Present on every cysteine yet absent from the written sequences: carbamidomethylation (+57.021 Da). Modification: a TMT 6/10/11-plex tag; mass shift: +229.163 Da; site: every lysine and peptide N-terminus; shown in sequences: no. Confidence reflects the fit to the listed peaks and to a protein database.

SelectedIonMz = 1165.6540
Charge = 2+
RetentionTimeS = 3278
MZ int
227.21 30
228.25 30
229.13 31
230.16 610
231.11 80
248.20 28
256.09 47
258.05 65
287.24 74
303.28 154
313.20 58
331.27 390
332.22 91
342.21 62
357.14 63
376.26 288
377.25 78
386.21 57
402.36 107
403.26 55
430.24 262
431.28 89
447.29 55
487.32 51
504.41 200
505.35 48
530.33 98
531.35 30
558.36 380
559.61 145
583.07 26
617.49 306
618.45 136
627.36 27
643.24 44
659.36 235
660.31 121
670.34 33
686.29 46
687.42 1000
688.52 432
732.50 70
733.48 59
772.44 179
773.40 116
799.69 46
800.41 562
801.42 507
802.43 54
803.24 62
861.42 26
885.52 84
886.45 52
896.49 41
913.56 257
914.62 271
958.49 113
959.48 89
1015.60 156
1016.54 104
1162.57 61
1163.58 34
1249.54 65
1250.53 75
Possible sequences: {"TVQELLPASFGPEDLQK": "high, 99%"}
PTMs: only the fixed ones
Theoretical neutral mass: 2329.2935 Da
Mass error: -0.0 ppm
Intensity explained: 66%
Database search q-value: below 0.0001
Taxon: Mus musculus
Order not fixed by the main ion series: P7-A8
Matched peaks: 687.42: b4; 800.41: b5; 688.52: b4 M+1; 331.27: b1; 558.36: b3; 617.49: y3; 376.26: y1; 430.24: b2; 913.56: b6; 659.36: a4; 504.41: y2; 772.44: a5; 1015.60: y7; 303.28: a1; 618.45: y3 M+1; 958.49: y6; 402.36: a2; 1016.54: y7 M+1; 530.33: a3; 431.28: b2 M+1; 959.48: y6 M+1; 885.52: a6; 377.25: y1 M+1; 732.50: y4; 1249.54: y9; 1162.57: y8; 487.32: y2-NH3; 505.35: y2 M+1; 896.49: b6-NH3; 1163.58: y8 M+1; 670.34: b4-NH3; 861.42: y5

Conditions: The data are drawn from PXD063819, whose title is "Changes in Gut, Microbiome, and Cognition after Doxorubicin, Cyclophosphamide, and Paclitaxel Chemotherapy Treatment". The sample comes from Mus musculus. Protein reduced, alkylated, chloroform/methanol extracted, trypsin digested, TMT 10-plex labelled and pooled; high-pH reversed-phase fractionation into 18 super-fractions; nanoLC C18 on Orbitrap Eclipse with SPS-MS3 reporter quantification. The sample was digested using trypsin. The measurements were made on Orbitrap Eclipse. Fragment tolerance: 0.5 m/z.